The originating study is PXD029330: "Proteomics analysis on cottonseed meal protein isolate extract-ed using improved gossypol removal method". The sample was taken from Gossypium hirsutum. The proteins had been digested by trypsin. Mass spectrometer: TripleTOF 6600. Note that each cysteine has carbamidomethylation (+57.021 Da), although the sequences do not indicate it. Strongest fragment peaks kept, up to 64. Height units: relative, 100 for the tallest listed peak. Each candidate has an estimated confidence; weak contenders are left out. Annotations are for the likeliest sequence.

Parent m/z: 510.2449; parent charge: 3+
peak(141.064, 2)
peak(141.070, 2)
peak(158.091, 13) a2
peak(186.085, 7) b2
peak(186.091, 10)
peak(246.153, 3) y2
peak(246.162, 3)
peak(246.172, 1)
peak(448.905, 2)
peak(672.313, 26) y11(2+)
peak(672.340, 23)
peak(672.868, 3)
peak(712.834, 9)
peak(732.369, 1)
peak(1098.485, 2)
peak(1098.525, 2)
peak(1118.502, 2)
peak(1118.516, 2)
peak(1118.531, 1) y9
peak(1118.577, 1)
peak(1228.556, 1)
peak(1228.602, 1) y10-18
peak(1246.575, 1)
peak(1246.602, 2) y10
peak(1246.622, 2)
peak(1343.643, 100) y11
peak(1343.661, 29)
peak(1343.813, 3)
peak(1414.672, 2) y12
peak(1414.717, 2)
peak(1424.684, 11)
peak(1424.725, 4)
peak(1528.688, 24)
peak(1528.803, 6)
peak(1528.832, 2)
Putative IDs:
- NAPQEEKEELDAR 0.90
Modified residues: none; Precursor error: -2.4 ppm; Share of listed intensity explained: 51%; Backbone bonds with an ion: 5 of 12; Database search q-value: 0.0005; From protein: Late embryogenesis abundant protein D-19 (P09443); Position in protein: 11-23